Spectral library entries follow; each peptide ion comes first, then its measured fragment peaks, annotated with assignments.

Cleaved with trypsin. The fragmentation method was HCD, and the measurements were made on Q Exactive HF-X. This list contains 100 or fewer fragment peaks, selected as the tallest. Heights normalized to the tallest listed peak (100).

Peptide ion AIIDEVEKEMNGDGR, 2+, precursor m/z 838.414
	101.07 <4%>
	110.07 <7%>
	120.08 <11%>
	129.10 <33%>
	136.08 <6%>
	147.11 <9%>
	157.14 <53%> <a2>
	175.12 <9%> <y1>
	185.13 <61%> <b2>
	186.12 <15%>
	197.13 <4%>
	199.18 <5%> <II-28 internal>
	201.13 <5%> <ID-28 internal>
	215.14 <4%>
	216.10 <4%>
	217.08 <17%> <DE-28 internal>
	227.18 <6%> <II internal>
	228.14 <4%>
	229.12 <15%> <ID internal>
	232.14 <100%> <y2>
	240.14 <5%>
	243.14 <10%>
	244.14 <4%>
	245.08 <10%> <DE internal>
	253.19 <5%>
	257.16 <4%>
	258.15 <7%>
	275.17 <4%>
	276.17 <8%>
	298.22 <12%> <b3>
	299.21 <9%>
	300.16 <4%>
	300.94 <7%>
	312.16 <4%>
	316.11 <5%>
	330.17 <31%>
	342.20 <4%> <IID internal>
	344.15 <8%> <DEV internal>
	347.17 <4%>
	356.22 <4%>
	358.17 <21%> <IDE internal>
	404.19 <11%> <y4>
	406.22 <6%>
	413.24 <16%> <b4>
	415.18 <5%>
	429.20 <16%>
	443.26 <6%>
	444.25 <4%>
	457.23 <7%> <IDEV internal>
	473.19 <4%>
	500.27 <4%>
	502.27 <8%>
	504.27 <4%>
	514.30 <8%> <a5>
	518.24 <17%> <y5>
	524.28 <5%>
	528.27 <11%>
	529.30 <10%>
	542.29 <26%> <b5>
	567.77 <6%> <y10(2+)>
	623.28 <7%>
	632.29 <21%> <y11(2+)>
	641.36 <11%> <b6>
	642.35 <4%>
	649.28 <28%> <y6>
	657.32 <5%>
	689.81 <23%> <y12(2+)>
	730.45 <5%>
	737.33 <4%>
	737.84 <5%> <y13-17(2+)>
	746.35 <53%> <y13(2+)>
	770.41 <5%> <b7>
	778.32 <40%> <y7>
	802.89 <6%> <y14(2+)>
	829.41 <11%> <prec-18(2+)>
	829.91 <22%> <prec-17(2+)>
	830.89 <5%>
	906.42 <39%> <y8>
	908.41 <4%>
	1009.50 <4%>
	1017.46 <5%> <y9-18>
	1018.45 <5%> <y9-17>
	1027.55 <12%> <b9>
	1032.50 <4%>
	1035.47 <53%> <y9>
	1045.58 <10%>
	1046.59 <31%>
	1047.59 <42%>
	1092.53 <5%>
	1093.52 <5%>
	1134.53 <30%> <y10>
	1136.52 <5%>
	1158.55 <4%>
	1231.66 <4%>
	1232.70 <6%>
	1263.58 <12%> <y11>
	1270.62 <5%>
	1378.61 <28%> <y12>
	1444.68 <11%> <b13>
	1491.69 <10%> <y13>
Match confidence: 0.99